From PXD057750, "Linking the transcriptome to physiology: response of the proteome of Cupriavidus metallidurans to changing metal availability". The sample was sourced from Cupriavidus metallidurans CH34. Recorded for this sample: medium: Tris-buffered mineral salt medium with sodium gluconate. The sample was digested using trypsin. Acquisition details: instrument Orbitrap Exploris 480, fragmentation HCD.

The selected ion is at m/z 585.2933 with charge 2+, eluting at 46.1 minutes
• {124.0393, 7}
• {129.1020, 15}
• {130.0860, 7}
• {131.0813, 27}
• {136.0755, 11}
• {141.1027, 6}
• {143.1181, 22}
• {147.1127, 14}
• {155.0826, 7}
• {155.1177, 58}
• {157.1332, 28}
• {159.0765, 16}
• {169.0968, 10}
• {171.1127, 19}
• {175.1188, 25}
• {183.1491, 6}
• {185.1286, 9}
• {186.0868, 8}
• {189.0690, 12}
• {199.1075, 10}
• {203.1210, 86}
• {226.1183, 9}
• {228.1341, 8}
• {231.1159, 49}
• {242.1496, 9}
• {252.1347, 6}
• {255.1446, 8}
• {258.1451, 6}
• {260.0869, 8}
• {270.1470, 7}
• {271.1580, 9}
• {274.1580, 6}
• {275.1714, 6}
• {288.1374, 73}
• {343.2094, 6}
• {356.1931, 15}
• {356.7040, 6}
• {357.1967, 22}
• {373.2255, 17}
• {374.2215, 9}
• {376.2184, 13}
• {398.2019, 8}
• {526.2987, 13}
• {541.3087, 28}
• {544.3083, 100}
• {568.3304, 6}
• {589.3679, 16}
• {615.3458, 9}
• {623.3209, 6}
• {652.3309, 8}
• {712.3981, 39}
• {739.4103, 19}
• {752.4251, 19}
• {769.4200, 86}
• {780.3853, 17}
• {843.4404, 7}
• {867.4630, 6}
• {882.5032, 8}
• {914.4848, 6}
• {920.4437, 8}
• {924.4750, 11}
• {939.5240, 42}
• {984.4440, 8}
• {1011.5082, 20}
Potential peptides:
* SASGDYSIITR: 90%
Modified residues: none
Chemical formula: C49H80N14O19
Calculated mass: 1168.5724 Da
Bonds covered: 6 of 10
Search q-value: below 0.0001
Protein match: Lipoprotein (Secreted) (Rmet_3281, Q1LI73)
Position in protein: 91-101
Residues the ladder does not order: S1-A2, S7-T10
Matched peaks: 131.0813: a_2, 136.0755: imm. Y, 159.0765: b_2, 175.1188: y_1, 589.3679: y_5, 752.4251: y_6, 867.4630: y_7, 924.4750: y_8, 1011.5082: y_9
Further peaks fit a co-eluting peptide: VMGIGPAPATQK/2 at m/z 585.32, with 147.1127: y_1, 231.1159: b_2, 275.1714: y_2, 288.1374: b_3, 376.2184: y_3, 544.3083: y_5, 615.3458: y_6, 712.3981: y_7, 769.4200: y_8, 882.5032: y_9, 939.5240: y_10